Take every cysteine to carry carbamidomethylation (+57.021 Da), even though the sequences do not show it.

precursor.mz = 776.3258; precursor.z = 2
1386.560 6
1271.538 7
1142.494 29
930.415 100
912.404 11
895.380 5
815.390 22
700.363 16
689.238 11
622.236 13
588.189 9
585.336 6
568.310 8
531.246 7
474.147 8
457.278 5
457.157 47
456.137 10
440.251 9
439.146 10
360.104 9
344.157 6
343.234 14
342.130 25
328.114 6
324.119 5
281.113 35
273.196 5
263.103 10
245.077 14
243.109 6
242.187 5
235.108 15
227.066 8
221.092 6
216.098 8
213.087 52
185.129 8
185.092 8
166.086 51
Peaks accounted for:
y1 +F: 166.086
y2 +D: 281.113
y5 +PDE: 622.236
b2 +KI: 242.187
b3 +T: 343.234
b4 +N: 457.278
b5 +Q: 585.336
b6 +D: 700.363
b7 +D: 815.390
b8 +D: 930.415
b10 +PD: 1142.494
b11 +E: 1271.538
b12 +D: 1386.560
y2-18: 263.103
b4-17: 440.251
b5-17: 568.310
b8-18: 912.404
internal DP-28: 185.092
internal DP: 213.087
internal TN: 216.098
internal DE-18: 227.066
internal NQ: 243.109
internal DE: 245.077
internal PDE-18: 324.119
internal DDP: 328.114
internal PDE: 342.130
internal TNQ: 344.157
internal DED: 360.104
internal DPDE: 457.157
internal QDDD: 474.147
Top candidate: KITNQDDDPDEDF (99%)
Modified residues: none | Calculated monoisotopic mass: 1550.6373 Da | Precursor error: -0.1 ppm | Intensity explained: 87% | Bonds covered: 10 of 12 | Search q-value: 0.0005 | Protein match: Chromo domain-containing protein (cec-5, Q19973) | Protein positions: 103-115 | Order not shown by the fragments: K1-I2, P9-D10

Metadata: Organism(s): Caenorhabditis elegans. Recorded for this sample: strain: syp-4::ha(ie29); gfp::cosa-1(meIs8); genotype: HA-tagged SYP-4, GFP-tagged COSA-1; material: meiotic nuclei from germline; time: young adult (48 hours after L1); medium: peptone-enriched nematode growth medium with E. coli OP50; treatment: bait: anti-HA antibody (SYP-4::HA); extract: anti-HA immunoprecipitation, in-gel digestion. Protease used: chymotrypsin.